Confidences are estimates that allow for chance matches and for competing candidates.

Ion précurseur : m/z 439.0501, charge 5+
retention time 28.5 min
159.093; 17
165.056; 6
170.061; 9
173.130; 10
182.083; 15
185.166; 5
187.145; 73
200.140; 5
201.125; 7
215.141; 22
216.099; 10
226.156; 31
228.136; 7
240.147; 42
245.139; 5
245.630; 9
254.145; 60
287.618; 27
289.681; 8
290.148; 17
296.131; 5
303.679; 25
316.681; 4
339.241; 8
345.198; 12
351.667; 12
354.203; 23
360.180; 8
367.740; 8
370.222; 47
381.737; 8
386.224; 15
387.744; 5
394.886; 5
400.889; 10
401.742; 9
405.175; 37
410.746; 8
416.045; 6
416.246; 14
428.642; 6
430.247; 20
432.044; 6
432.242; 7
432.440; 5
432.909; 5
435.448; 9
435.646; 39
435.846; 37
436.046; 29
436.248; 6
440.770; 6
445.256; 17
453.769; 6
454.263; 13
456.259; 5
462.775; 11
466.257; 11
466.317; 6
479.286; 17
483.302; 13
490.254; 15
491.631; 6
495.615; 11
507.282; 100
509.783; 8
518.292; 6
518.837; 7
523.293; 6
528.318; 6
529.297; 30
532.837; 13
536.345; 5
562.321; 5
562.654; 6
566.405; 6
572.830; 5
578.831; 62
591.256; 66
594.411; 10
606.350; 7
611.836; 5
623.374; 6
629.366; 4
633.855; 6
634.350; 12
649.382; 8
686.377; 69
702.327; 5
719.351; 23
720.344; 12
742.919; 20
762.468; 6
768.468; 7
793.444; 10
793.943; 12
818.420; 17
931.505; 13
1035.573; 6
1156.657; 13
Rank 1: RVNHVTLSQPKIVKWDRD
Conf.: very high
Modifications: none
Chemical formula: C97H159N31O27
Error: +5.4 ppm
Taxon: Homo sapiens
Measured neutral mass: 2190.214 Da
Order not fixed by the main ion series: R1-N3, P10-K11, R17-D18
Interpreted peaks: y2 (290.148); y3 (405.175); y4 (591.256); y4++ (296.131); y5 (719.351); y5++ (360.180); y6 (818.420); y7 (931.505); y7++ (466.257); y9 (1156.657); y9++ (578.831); y9+++ (386.224); y11++ (686.377); y12++ (742.919); y12+++ (495.615); y13++ (793.444); y13+++ (529.297); y14+++ (562.321); b3 (370.222); b4 (507.282); b4++ (254.145); b5 (606.350); b5++ (303.679); b6++ (354.203); b7++ (410.746); b8++ (454.263); b9 (1035.573); b9++ (518.292); b13+++ (491.631); y4-NH3++ (287.618); y5-NH3 (702.327); y5-NH3++ (351.667); y10-H2O++ (633.855); y10-NH3++ (634.350); b4-NH3 (490.254); b4-H2O++ (245.139); b4-NH3++ (245.630); b6-H2O++ (345.198); b7-H2O++ (401.742); b8-H2O++ (445.256); b9-NH3++ (509.783); a4 (479.286); parent-H2O^5 (435.448); parent-NH3^5 (435.646); internal VT-CO (173.130); internal TL-CO (187.145); internal VT (201.125); internal TL (215.141); internal SQ (216.099); internal PK (226.156); internal PKI (339.241); internal PKIVK (566.405); imm(W) (159.093); parent-NH3^5 13C (435.846); parent-NH3^5 13C2 (436.046); parent-NH3^5 13C3 (436.248); y14+++ 13C (562.654); y13++ 13C (793.943)

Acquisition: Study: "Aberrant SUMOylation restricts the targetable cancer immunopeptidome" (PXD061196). The sample material stems from Homo sapiens. The sample: strain: Karpas-1106P; material: cells (cell line); health: primary mediastinal large B-cell lymphoma; extract: HLA class-I bound peptides (W6/32 immunopurification). Sample preparation did not include digestion with a protease. The fragmentation method was HCD, and the measurements were made on Q Exactive.